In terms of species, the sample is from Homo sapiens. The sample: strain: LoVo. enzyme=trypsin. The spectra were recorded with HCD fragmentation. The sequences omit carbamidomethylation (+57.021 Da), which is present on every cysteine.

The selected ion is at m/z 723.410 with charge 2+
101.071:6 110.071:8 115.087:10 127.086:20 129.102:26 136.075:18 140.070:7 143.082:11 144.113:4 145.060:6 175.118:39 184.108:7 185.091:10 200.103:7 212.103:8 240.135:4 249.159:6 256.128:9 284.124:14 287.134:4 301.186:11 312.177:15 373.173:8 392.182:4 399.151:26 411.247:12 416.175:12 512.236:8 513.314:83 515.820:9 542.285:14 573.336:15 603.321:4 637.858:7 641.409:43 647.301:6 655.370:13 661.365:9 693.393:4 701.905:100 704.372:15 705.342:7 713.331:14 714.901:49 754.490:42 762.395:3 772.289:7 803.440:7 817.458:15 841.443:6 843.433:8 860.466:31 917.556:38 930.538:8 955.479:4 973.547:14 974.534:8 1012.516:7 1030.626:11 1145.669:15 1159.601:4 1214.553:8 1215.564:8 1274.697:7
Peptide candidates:
#1 (+43.01)-KEDLYLKPIQR	98%
Modifications: carbamylation on the N-terminus | Elemental formula: C65H108N18O19 | Backbone bonds with an ion: 8 of 10 | Protein: Elongation factor 2 (EEF2, P13639) | Position in protein: 439-449 | Taxon: Homo sapiens
Fragment matches:
m/z 101.071: imm(Q)
m/z 136.075: imm(Y)
m/z 144.113: a1
m/z 175.118: y1
m/z 284.124: b2-NH3
m/z 392.182: int(DLY)
m/z 399.151: b3-NH3
m/z 416.175: b3
m/z 512.236: b4-NH3
m/z 513.314: y4
m/z 515.820: y8++
m/z 573.336: y9++
m/z 637.858: y10++
m/z 641.409: y5
m/z 714.901: prec-NH3++
m/z 754.490: y6
m/z 917.556: y7
m/z 1030.626: y8
m/z 1145.669: y9
m/z 1274.697: y10